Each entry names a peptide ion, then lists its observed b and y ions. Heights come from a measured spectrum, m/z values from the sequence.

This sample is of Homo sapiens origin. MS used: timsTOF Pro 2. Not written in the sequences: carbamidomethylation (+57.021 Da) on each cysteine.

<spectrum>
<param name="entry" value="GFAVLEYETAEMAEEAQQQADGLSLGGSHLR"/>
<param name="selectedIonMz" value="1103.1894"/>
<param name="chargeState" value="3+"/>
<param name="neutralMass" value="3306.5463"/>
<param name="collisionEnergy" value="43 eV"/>
<mzs>276.134 375.203 470.272 488.287 591.815 617.329 626.337 655.844 739.421 780.393 826.453 883.943 909.435 948.464 983.982 1010.483 1081.520 1111.585 1114.024 1149.543 1200.066 1210.563 1264.588 1341.603 1346.119 1410.641 1412.640 1467.183 1552.235</mzs>
<intensities>33 100 54 50 33 39 42 40 33 36 45 47 26 25 23 29 6 25 32 32 16 13 31 6 21 27 31 30 24</intensities>
<label>"b3" "b4" "y9++" "b5" "y12++" "b6" "y6" "y13++" "y7" "b7" "y8" "y17++" "b8" "y18++" "y19++" "b9" "b10" "y11" "y21++" "y22++" "y23++" "b11" "y24++" "b12" "y25++" "y26++" "b13" "y27++" "y29++"</label>
</spectrum>

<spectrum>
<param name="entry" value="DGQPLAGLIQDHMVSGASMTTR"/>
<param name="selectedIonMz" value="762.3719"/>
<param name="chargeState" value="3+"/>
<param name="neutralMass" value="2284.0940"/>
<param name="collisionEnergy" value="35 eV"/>
<mzs>301.114 398.167 511.251 582.288 589.276 595.287 646.790 666.324 710.819 723.345 738.369 752.394 767.361 810.377 810.396 852.414 887.932 909.446 944.474 993.001 993.536 1040.486 1177.545</mzs>
<intensities>65 98 33 24 79 60 40 30 45 25 34 61 44 100 75 57 77 25 71 84 70 82 57</intensities>
<label>"b3" "b4" "b5" "b6" "y11++" "y5" "y12++" "y6" "y13++" "y7" "b14++" "b8" "y14++" "y8" "b16++" "y16++" "y17++" "y9" "y18++" "y19++" "b10" "y10" "y11"</label>
</spectrum>

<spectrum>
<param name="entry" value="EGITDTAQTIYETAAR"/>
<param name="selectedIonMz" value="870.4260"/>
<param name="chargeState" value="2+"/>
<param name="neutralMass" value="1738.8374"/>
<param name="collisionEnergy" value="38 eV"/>
<mzs>418.241 547.283 617.278 710.347 816.373 823.431 924.479 1052.537 1123.574 1224.622 1339.649 1440.697</mzs>
<intensities>79 82 73 49 55 82 68 100 75 14 14 89</intensities>
<label>"y4" "y5" "b6" "y6" "b8" "y7" "y8" "y9" "y10" "y11" "y12" "y13"</label>
</spectrum>

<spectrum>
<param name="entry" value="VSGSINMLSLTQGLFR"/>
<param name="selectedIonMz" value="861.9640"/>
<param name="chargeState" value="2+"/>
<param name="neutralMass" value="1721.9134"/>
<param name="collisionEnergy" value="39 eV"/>
<mzs>322.187 331.161 435.271 444.245 492.293 558.288 620.352 689.329 721.399 802.413 834.483 889.445 921.515 1034.599 1165.640 1231.635 1279.683 1392.767 1479.799</mzs>
<intensities>42 32 28 15 68 20 23 40 100 21 45 11 85 26 18 27 22 4 4</intensities>
<label>"y2" "b4" "y3" "b5" "y4" "b6" "y5" "b7" "y6" "b8" "y7" "b9" "y8" "y9" "y10" "b12" "y11" "y12" "y13"</label>
</spectrum>

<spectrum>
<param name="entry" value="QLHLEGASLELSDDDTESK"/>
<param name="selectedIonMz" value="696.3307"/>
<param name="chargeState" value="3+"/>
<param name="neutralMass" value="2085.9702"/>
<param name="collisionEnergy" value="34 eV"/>
<mzs>379.209 448.678 464.235 475.259 505.220 621.336 694.289 749.394 809.316 836.426 896.348 949.510 1009.432 1078.553 1138.475</mzs>
<intensities>84 61 36 47 100 54 71 38 53 32 53 36 39 57 32</intensities>
<label>"b3" "y8++" "y4" "b9++" "y9++" "b5" "y6" "b7" "y7" "b8" "y8" "b9" "y9" "b10" "y10"</label>
</spectrum>

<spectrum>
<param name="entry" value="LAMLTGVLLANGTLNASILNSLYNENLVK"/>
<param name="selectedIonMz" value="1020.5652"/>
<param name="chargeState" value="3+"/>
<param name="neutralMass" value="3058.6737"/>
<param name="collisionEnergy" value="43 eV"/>
<mzs>316.169 429.253 440.232 473.308 530.301 587.322 597.312 653.854 686.391 716.394 799.475 879.457 912.559 983.596 992.541 1074.568 1079.573 1097.639 1131.110 1187.652 1193.616 1265.697 1306.700 1419.784</mzs>
<intensities>78 72 96 74 46 70 57 100 57 88 50 65 72 32 60 56 46 37 11 71 62 51 59 24</intensities>
<label>"b3" "b4" "y7++" "y4" "b5" "b6" "y10++" "y11++" "b7" "y6" "b8" "y7" "b9" "b10" "y8" "y20++" "y9" "b11" "y21++" "y22++" "y10" "y24++" "y11" "y12"</label>
</spectrum>

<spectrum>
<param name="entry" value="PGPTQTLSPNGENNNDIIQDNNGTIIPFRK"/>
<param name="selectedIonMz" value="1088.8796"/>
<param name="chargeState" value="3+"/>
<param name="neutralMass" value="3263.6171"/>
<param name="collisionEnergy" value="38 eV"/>
<mzs>547.335 580.333 582.288 695.372 773.503 782.404 1136.569 1179.564 1242.117 1342.175 1402.744</mzs>
<intensities>100 17 37 50 23 22 47 61 64 58 67</intensities>
<label>"y4" "y10++" "b6" "b7" "y6" "b8" "y20++" "b12" "y22++" "y24++" "y12"</label>
</spectrum>

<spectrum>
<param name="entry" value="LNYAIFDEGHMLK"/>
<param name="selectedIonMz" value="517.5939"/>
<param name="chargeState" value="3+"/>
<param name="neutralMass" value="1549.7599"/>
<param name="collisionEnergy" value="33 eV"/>
<mzs>260.197 391.237 488.731 528.296 585.318 714.360 829.387 976.456 1089.540 1160.577</mzs>
<intensities>53 63 80 47 100 64 54 57 41 48</intensities>
<label>"y2" "y3" "y8++" "y4" "y5" "y6" "y7" "y8" "y9" "y10"</label>
</spectrum>

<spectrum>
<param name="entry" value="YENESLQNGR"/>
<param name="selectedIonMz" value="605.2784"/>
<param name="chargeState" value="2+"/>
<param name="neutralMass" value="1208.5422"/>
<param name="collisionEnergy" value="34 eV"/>
<mzs>346.183 474.242 587.326 674.358 803.401 917.444</mzs>
<intensities>100 97 32 100 72 15</intensities>
<label>"y3" "y4" "y5" "y6" "y7" "y8"</label>
</spectrum>

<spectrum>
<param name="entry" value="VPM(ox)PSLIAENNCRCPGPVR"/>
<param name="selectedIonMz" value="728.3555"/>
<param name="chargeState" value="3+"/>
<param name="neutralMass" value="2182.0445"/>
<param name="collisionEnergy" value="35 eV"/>
<mzs>428.262 715.325 828.409 829.876 1042.495</mzs>
<intensities>30 100 77 97 71</intensities>
<label>"y4" "y12++" "y14++" "b14++" "y18++"</label>
</spectrum>

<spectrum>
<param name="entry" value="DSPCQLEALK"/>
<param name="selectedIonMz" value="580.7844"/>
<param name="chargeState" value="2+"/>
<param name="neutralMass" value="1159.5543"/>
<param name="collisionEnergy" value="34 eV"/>
<mzs>260.197 331.234 460.277 573.361 701.292 701.419 861.450 901.372 958.503</mzs>
<intensities>70 71 59 47 18 27 100 23 69</intensities>
<label>"y2" "y3" "y4" "y5" "b6" "y6" "y7" "b8" "y8"</label>
</spectrum>

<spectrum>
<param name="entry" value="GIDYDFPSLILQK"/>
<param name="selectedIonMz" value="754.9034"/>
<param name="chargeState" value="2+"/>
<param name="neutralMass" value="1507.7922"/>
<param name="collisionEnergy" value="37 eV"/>
<mzs>275.171 286.140 388.255 449.203 501.340 564.230 614.424 701.456 711.298 798.508 945.577 1008.467 1060.604 1121.551 1223.667 1234.635 1338.694</mzs>
<intensities>13 27 42 17 23 26 14 17 8 100 60 25 19 9 18 7 16</intensities>
<label>"y2" "b3" "y3" "b4" "y4" "b5" "y5" "y6" "b6" "y7" "y8" "b9" "y9" "b10" "y10" "b11" "y11"</label>
</spectrum>